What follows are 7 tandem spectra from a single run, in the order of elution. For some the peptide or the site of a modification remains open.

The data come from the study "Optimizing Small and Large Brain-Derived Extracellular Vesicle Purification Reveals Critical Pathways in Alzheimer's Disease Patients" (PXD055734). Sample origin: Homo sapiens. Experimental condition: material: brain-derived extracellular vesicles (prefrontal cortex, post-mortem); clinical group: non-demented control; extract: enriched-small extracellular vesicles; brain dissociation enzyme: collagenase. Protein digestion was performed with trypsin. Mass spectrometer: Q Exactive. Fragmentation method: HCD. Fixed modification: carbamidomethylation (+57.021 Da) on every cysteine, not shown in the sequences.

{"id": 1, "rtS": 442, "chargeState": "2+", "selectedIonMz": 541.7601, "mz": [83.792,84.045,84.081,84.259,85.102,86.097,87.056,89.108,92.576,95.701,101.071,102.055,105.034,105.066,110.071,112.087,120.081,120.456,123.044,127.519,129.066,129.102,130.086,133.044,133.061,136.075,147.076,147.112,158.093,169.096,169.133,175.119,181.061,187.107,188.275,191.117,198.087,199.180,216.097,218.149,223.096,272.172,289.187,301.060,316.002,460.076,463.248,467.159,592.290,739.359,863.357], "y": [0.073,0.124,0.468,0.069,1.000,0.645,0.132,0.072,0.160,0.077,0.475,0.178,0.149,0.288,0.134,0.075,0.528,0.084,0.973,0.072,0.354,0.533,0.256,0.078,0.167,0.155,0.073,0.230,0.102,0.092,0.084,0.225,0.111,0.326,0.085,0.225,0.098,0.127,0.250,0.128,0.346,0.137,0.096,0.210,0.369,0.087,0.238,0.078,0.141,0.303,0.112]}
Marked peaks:
129.102  y1-H2O
120.081  imm(F)
101.071  a2
84.081  imm(K-NH3)
129.066  b2
739.359  y7
130.086  y1-NH3
216.097  b3
463.248  y5
147.112  y1
102.055  imm(E)
592.290  y6
218.149  y2
84.045  imm(E-H2O)
198.087  b3-H2O
289.187  y3
Hits:
1. GASQFESSAAK 99%
Calculated monoisotopic mass: 1081.5040 Da | Mass error: +1.5 ppm | Explained intensity: 38% | Backbone bonds with an ion: 8 of 10 | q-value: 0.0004

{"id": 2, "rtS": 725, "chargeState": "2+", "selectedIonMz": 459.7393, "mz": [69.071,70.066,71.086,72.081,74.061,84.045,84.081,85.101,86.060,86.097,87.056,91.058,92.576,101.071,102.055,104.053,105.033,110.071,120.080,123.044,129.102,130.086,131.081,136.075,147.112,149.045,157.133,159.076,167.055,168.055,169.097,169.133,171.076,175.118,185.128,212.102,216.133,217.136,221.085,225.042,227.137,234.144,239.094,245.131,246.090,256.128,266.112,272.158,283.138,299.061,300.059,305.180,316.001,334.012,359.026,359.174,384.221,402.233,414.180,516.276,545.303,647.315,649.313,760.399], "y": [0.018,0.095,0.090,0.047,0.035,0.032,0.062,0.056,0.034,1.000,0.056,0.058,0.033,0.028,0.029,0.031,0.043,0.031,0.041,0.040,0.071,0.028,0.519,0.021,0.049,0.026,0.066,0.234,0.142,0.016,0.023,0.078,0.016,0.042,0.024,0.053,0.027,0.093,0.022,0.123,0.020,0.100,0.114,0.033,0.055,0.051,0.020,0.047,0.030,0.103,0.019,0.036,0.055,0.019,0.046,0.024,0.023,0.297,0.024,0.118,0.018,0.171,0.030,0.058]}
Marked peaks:
86.097  imm(L/I)
131.081  a2
402.233  y4
159.076  b2
647.315  y6
516.276  y5
234.144  y2
70.066  imm(P)
217.136  internal-IM-CO
129.102  y1-H2O
157.133  internal-AI-CO
84.081  imm(K-NH3)
760.399  y7
87.056  imm(N)
246.090  internal-MN
212.102  internal-NP
256.128  internal-PAS
147.112  y1
272.158  b3
305.180  y3
245.131  internal-IM
104.053  imm(M)
283.138  internal-NPA
130.086  y1-NH3
216.133  y2-H2O
185.128  internal-AI
414.180  internal-MNPA
359.174  internal-IMN
169.097  internal-PA
384.221  y4-H2O
Hits:
1. SAIMNPASK 99%
Calculated monoisotopic mass: 917.4641 Da | Mass error: -0.0 ppm | Explained intensity: 69% | Backbone bonds with an ion: 7 of 8 | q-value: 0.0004

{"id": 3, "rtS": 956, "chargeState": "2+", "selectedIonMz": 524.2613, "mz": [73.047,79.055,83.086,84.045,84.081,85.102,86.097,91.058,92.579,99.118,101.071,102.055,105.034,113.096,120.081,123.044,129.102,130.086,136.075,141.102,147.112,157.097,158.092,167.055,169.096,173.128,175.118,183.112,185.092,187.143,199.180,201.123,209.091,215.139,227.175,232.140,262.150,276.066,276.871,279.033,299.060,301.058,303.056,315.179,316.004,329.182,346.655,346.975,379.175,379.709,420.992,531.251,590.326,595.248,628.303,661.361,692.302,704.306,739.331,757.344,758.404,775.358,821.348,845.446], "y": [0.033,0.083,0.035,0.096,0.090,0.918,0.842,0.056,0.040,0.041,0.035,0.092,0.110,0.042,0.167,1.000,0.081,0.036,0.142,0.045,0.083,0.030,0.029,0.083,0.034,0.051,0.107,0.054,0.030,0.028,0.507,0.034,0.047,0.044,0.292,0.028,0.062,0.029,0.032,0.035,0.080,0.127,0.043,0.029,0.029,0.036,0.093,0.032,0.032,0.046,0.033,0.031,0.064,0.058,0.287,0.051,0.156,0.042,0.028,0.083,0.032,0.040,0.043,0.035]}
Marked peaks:
86.097  imm(L/I)
199.180  a2
227.175  b2
628.303  y6-CH4SO
692.302  y6
175.118  y1
84.045  imm(E-H2O)
346.655  y6++
102.055  imm(E)
757.344  y7-CH4SO
595.248  y5
821.348  y7
379.175  y3
531.251  y5-CH4SO
158.092  y1-NH3
315.179  y3-CH4SO
232.140  y2
Hits:
1. LLEPSEM[+15.9949]GR 80%

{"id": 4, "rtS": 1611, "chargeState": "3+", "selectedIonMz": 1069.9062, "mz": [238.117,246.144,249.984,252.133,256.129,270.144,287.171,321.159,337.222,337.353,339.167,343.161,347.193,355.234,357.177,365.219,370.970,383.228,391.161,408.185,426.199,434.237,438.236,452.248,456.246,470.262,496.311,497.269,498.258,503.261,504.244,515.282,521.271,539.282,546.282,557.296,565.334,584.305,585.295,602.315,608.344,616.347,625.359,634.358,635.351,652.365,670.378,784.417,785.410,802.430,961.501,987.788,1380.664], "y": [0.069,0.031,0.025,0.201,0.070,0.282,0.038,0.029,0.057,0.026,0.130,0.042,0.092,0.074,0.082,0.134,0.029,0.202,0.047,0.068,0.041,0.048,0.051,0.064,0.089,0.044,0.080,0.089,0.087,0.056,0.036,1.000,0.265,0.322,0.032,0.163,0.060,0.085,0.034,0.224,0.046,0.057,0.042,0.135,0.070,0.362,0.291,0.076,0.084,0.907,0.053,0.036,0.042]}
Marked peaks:
539.282  b4
521.271  b4-H2O
785.410  y13++
961.501  y8
Hits:
1. YIYVADILAHEIHVLEKHTNMNLTQLK isolated at M+1 45%
2. LPLPSPALEYTLGSRLANGLGREEAVAEGAR 15%
The evidence is split between these peptides.

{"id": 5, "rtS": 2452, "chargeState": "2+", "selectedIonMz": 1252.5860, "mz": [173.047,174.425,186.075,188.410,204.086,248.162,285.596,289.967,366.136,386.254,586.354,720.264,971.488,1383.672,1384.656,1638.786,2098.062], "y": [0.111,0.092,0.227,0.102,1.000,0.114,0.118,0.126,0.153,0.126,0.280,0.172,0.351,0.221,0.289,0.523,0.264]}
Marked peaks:
1638.786  y19
971.488  y10
586.354  y6
1383.672  y16
248.162  y2
Hits:
1. ISSSSFGAEPSAPGGGGSPGACPALGTK 60%

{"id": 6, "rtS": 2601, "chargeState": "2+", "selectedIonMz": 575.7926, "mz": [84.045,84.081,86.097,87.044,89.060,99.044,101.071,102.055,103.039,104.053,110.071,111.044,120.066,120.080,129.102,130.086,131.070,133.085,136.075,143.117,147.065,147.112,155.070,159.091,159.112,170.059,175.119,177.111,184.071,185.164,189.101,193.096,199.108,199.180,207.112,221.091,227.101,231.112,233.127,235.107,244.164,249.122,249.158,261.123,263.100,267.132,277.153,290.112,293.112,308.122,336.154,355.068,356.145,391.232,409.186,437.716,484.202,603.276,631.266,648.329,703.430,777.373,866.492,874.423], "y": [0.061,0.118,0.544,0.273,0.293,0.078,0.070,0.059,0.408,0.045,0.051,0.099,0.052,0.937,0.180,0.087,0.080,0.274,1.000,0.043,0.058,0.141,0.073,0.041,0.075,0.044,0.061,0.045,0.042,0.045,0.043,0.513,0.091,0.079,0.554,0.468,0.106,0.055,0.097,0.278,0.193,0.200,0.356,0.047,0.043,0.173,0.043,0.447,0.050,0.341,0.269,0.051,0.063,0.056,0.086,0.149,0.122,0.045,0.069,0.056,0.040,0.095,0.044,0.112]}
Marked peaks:
136.075  imm(Y)
120.080  imm(F)
86.097  imm(L/I)
249.158  a2
244.164  y2
129.102  y1-H2O
437.716  y7++
147.112  y1
484.202  internal-PEEQ
84.081  imm(K-NH3)
874.423  y7
777.373  y6
130.086  y1-NH3
101.071  imm(Q)
631.266  internal-PEEQF
356.145  internal-PEE
84.045  imm(E-H2O)
102.055  imm(E)
391.232  y3
648.329  y5
277.153  b2
Hits:
1. YLPEEQFPK 85%
Calculated monoisotopic mass: 1149.5706 Da | Mass error: +0.0 ppm | Explained intensity: 42% | Backbone bonds with an ion: 6 of 8 | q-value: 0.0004

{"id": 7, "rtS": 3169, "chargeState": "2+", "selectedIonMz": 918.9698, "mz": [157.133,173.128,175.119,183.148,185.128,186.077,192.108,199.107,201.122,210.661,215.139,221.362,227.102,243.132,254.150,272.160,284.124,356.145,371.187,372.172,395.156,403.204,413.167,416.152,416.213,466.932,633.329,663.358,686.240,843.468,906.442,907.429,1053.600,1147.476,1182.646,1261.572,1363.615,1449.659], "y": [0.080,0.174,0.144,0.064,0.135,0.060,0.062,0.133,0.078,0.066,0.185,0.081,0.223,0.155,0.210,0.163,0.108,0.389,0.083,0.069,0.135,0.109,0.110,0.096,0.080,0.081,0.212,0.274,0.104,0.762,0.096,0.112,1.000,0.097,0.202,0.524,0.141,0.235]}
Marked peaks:
1053.600  y10
843.468  y8
356.145  internal-PEE
633.329  y6
1182.646  y11
215.139  a2
243.132  b2
175.119  y1
413.167  internal-EEGP
284.124  internal-EGP
372.172  b3
Hits:
1. LEEGPEEPLPLGNTSVR 90%
Calculated monoisotopic mass: 1835.9265 Da | Mass error: -0.8 ppm | Explained intensity: 47% | Backbone bonds with an ion: 7 of 16 | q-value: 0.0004